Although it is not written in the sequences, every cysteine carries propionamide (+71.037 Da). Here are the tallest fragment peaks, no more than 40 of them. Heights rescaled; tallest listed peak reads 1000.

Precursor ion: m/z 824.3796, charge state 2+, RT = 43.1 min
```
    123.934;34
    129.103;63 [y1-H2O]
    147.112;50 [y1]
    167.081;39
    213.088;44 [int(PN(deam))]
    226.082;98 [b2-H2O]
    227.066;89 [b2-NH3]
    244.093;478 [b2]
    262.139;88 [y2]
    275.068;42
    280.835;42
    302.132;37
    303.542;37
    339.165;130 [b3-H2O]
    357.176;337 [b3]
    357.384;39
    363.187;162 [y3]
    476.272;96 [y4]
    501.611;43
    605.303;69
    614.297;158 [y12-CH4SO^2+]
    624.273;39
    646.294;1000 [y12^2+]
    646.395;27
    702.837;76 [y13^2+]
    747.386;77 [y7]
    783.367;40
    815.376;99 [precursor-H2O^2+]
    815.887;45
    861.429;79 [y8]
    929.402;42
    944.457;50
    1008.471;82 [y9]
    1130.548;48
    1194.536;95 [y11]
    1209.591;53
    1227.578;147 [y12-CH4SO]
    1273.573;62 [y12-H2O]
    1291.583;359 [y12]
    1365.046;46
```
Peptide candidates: {"QDLPN(deam)AM(ox)NAAEITDK": "98%"}
Mods: deamidation on N5 and oxidation on M7 | Calculated monoisotopic mass: 1646.7458 Da

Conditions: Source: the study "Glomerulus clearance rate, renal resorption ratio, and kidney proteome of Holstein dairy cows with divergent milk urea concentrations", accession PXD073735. The sample was obtained from Bos taurus. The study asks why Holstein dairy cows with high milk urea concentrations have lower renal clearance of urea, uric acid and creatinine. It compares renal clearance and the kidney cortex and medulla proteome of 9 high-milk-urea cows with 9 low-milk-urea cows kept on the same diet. Conditions of this sample: strain: German Holstein; material: kidney cortex and medulla; medium: total mixed ration, 15% crude protein. Digestion: trypsin. MS used: Q Exactive HF.